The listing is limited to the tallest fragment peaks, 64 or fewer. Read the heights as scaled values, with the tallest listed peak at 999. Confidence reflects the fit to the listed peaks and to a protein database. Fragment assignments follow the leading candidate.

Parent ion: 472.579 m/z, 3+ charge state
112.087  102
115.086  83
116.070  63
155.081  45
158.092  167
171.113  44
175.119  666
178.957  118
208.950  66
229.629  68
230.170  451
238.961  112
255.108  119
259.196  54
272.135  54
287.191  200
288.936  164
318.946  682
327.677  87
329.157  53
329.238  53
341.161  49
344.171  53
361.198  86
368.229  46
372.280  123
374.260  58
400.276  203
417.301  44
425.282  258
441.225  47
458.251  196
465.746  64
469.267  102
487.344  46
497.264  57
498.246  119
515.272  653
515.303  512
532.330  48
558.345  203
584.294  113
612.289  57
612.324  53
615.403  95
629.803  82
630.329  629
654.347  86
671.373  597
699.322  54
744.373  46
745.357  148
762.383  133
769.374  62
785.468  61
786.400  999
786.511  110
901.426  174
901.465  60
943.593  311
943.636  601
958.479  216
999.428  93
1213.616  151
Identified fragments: 112.087 (Imm-R-17), 155.081 (internal-GP), 158.092 (y_1-17), 175.119 (y_1), 229.629 (y_3^2), 230.170 (intact tag), 259.196 (a_1), 272.135 (internal-DR), 287.191 (b_1), 327.677 (y_5-17^2), 329.157 (internal-DRG), 341.161 (internal-GPW), 344.171 (y_2-17), 361.198 (y_2), 372.280 (a_2), 400.276 (b_2), 441.225 (y_3-17), 458.251 (y_3), 497.264 (y_4-18), 498.246 (y_4-17), 515.272 (y_4), 515.303 (b_3), 612.324 (b_4-18), 630.329 (b_4), 654.347 (y_5-17), 671.373 (y_5), 745.357 (b_5), 769.374 (y_6-17), 786.400 (y_6), 901.426 (y_7), 901.465 (b_6), 958.479 (b_7), 999.428 (y_8-17)
Peptide matches:
  [TMT6plex]-GLDDDRGPWR [high]
Chemical formula: C58[13C]4H95N18[15N]O19
Monoisotopic mass: 1414.7156 Da
Intensity explained: 63%
Cleavages seen: 9 of 9
Neutral mass: 1414.715 Da

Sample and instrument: The sample derives from Mus musculus. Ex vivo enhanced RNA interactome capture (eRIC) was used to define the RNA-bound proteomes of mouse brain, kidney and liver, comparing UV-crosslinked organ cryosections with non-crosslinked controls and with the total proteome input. Sample conditions: strain: C57BL/6J; genotype: wild type. Proteolytic enzyme: trypsin. Analysis was carried out on Orbitrap Fusion Lumos.